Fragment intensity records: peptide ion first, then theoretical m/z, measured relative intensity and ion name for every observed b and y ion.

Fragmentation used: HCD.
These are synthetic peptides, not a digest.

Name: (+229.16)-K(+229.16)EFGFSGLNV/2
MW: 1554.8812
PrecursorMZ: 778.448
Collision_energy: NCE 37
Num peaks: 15
118.0863 2 y(1)
232.1292 17 y(2)
534.3181 23 b(5) 2+
577.8342 37 b(6) 2+
587.4281 8 b(1)
606.3448 100 b(7) 2+
662.8869 28 b(8) 2+
716.4707 7 b(2)
719.9084 32 b(9) 2+
863.5391 3 b(3)
920.5605 4 b(4)
1067.6290 4 b(5)
1154.6610 3 b(6)
1211.6825 9 b(7)
1324.7666 2 b(8)

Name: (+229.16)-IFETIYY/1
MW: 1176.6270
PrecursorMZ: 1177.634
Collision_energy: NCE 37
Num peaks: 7
343.2543 71 b(1)
345.1445 4 y(2)
490.3227 42 b(2)
619.3653 100 b(3)
720.4130 81 b(4)
833.4970 13 b(5)
996.5604 2 b(6)

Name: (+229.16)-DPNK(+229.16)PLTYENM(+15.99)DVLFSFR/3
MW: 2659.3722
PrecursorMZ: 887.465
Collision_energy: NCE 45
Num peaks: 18
175.1190 35 y(1)
322.1874 10 y(2)
345.1971 100 b(1)
409.2194 8 y(3)
442.2499 3 b(2)
457.2790 24 b(4) 2+
505.8054 4 b(5) 2+
556.2928 18 b(3)
562.3474 10 b(6) 2+
612.8713 8 b(7) 2+
669.3719 6 y(5)
694.4030 3 b(8) 2+
758.9242 5 b(9) 2+
768.4403 28 y(6)
815.9457 2 b(10) 2+
883.4672 5 y(7)
913.5507 2 b(4)
1126.5873 1 b(15) 2+

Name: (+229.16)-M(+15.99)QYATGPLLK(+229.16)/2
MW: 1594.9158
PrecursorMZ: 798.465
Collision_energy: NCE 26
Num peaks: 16
376.2757 100 y(1)
377.2056 44 b(1)
489.3598 28 y(2)
505.2642 24 b(2)
668.3275 32 b(3)
699.4966 39 y(4)
739.3646 34 b(4)
756.5181 66 y(5)
840.4123 36 b(5)
857.5658 44 y(6)
897.4338 24 b(6)
928.6029 37 y(7)
1091.6663 17 y(8)
1107.5706 10 b(8)
1219.7247 20 y(9)
1220.6547 33 b(9)

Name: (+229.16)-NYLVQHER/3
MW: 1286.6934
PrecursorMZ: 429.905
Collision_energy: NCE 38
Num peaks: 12
175.1190 37 y(1)
221.1139 5 y(3) 2+
304.1616 14 y(2)
334.6774 1 y(5) 2+
344.2131 52 b(1)
441.2205 27 y(3)
507.2765 100 b(2)
569.2791 34 y(4)
620.3605 43 b(3)
668.3475 19 y(5)
719.4290 9 b(4)
781.4315 2 y(6)